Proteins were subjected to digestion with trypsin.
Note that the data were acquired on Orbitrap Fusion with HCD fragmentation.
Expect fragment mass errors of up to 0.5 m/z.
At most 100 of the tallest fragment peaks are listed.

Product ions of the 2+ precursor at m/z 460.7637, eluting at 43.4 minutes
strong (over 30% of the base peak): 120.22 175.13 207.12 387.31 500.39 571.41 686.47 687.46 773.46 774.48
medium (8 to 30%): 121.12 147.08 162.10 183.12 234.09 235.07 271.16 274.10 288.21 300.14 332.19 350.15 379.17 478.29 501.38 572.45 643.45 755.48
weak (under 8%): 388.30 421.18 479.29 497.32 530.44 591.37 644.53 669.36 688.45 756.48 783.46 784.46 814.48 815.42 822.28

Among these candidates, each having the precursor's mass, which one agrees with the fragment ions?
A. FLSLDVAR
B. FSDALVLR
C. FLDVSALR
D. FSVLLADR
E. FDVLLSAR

Select B (FSDALVLR). Totals of matched b and y ions: 3 for A, 10 for B, 4 for C, 5 for D and 3 for E.

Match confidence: 99%
Fragment ions: {"175.13": "y1", "207.12": "a2", "235.07": "b2", "271.16": "y2-NH3", "288.21": "y2", "332.19": "b3-H2O", "350.15": "b3", "387.31": "y3", "388.30": "y3 isotope", "421.18": "b4", "500.39": "y4", "501.38": "y4 isotope", "571.41": "y5", "572.45": "y5 isotope", "669.36": "y6-NH3", "686.47": "y6", "687.46": "y6 isotope", "755.48": "y7-H2O", "773.46": "y7", "774.48": "y7 isotope"}